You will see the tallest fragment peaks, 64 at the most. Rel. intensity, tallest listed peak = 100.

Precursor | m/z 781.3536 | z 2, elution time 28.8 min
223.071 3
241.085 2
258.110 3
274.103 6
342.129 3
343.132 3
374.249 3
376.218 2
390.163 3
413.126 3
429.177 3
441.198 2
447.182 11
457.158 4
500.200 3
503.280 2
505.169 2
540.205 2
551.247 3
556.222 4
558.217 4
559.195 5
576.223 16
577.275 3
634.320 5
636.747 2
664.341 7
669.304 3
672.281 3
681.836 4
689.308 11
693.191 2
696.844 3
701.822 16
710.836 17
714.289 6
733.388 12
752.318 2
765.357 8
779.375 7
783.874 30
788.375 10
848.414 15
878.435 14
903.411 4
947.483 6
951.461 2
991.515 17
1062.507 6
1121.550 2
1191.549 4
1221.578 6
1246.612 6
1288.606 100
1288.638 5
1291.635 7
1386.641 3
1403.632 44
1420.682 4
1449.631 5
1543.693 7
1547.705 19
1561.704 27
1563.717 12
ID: SAN(deam)PEDVDVMEAGVK
Conf.: very likely, 85%
Modifications: deamidation on N3 | Formula: C64H104N16O27S | Calculated mass: 1560.6978 Da | Precursor error: -3.3 ppm | Matched intensity: 44% | Bonds covered: 9 of 14 | Source protein: TonB-dependent receptor (CCNA_01042, A0A0H3C705) | Residues: 601-615 | Residues the ladder does not order: S1-A2, E11-K15
Peak annotations: b3 274.103 | internal N(deam)PE 342.129 | internal PEDV 441.198 | internal N(deam)PED 457.158 | b5 500.200 | y5 503.280 | internal PEDVD 556.222 | y6 634.320 | b7 714.289 | y7 733.388 | y8 848.414 | y9 947.483 | y10 1062.507 | y11 1191.549 | y12 1288.606 | y13 1403.632 | precursor 1561.704

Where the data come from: Organism: Caulobacter vibrioides NA1000. Sample conditions: strain: NA1000; medium: PYE. The protein sample was treated with trypsin for digestion. These spectra were measured on timsTOF Pro.